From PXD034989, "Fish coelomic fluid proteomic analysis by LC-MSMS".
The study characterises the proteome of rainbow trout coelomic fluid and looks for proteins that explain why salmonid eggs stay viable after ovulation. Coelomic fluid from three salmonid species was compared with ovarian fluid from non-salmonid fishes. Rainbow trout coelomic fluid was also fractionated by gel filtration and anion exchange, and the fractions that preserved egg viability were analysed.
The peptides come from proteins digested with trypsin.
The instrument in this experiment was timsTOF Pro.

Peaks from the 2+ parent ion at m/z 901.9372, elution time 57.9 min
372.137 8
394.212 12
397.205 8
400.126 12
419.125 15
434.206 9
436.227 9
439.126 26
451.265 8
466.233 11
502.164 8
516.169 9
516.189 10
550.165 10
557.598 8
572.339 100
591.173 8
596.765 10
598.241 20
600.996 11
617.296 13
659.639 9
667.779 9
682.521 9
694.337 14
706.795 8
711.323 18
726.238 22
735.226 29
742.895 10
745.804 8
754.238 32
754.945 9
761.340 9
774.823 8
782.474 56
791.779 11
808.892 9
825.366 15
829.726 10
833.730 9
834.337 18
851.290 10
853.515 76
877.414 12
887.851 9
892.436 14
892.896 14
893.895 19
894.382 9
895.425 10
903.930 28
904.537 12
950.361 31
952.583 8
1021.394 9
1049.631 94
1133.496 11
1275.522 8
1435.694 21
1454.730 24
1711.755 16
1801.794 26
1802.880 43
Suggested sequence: GEYC[Carbamidomethyl]DEPVAPLPSQLK (highly likely)
PTMs: carbamidomethylation on C4 | Monoisotopic mass: 1801.8557 Da | Error: +2.3 ppm | Bond coverage: 6 of 15 | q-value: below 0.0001
Ion assignments:
439.126  internal YC[Carbamidomethyl]D
502.164  internal C[Carbamidomethyl]DEP
572.339  y5
726.238  a6
754.238  b6
782.474  y7
808.892  y14++
851.290  b7
853.515  y8
950.361  b8
952.583  y9
1021.394  b9
1049.631  y10